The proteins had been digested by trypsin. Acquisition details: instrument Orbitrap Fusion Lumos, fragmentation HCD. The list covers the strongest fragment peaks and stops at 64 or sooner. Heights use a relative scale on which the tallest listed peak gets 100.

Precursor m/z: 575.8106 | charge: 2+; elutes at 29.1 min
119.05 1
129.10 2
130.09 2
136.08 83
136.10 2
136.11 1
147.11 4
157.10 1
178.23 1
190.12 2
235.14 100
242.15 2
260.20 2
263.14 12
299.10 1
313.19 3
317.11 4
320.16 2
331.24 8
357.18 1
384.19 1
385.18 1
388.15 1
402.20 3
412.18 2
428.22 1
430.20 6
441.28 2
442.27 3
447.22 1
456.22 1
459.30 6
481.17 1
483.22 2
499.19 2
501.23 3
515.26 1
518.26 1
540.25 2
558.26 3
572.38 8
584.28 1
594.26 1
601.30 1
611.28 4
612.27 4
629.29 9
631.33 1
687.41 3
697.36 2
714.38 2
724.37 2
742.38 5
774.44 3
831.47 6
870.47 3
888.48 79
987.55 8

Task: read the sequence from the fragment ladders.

Since the precursor at m/z 575.8106 has charge 2+, its neutral mass is 1149.607 Da.

In the y series, reading runs from the C-terminus and begins at water plus a proton (19.018):
y1 147.11: +128.09 = K
y2 260.20: +113.09 = L/I
y3 331.24: +71.04 = A
y4 459.30: +128.06 = Q
y5 572.38: +113.08 = L/I
y6 687.41: +115.03 = D
y7 774.44: +87.03 = S
y8 831.47: +57.03 = G
y9 888.48: +57.01 = G
y10 987.55: +99.07 = V
Mass difference, last y ion to MH+: 163.06 = Y

b ions, from the N-terminus, starting at a proton (1.007):
b2 263.14: +262.13 = possibly V + Y (order not shown)
b3 320.16: +57.02 = G

The matching peptide is YVGGSDLQALK; 1149.603 Da is its calculated mass. Note that the steps do not separate L from I.

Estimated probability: 99%
Peak assignments: 147.11 y1, 260.20 y2, 331.24 y3, 459.30 y4, 572.38 y5, 687.41 y6, 774.44 y7, 831.47 y8, 888.48 y9, 987.55 y10, 263.14 b2, 320.16 b3, 129.10 y1-H2O, 130.09 y1-NH3, 441.28 y4-H2O, 442.27 y4-NH3, 870.47 y9-H2O, 235.14 a2, 157.10 VG internal, 242.15 LQ internal, 313.19 LQA internal, 317.11 GGSD internal, 357.18 DLQ internal, 136.08 imm. Y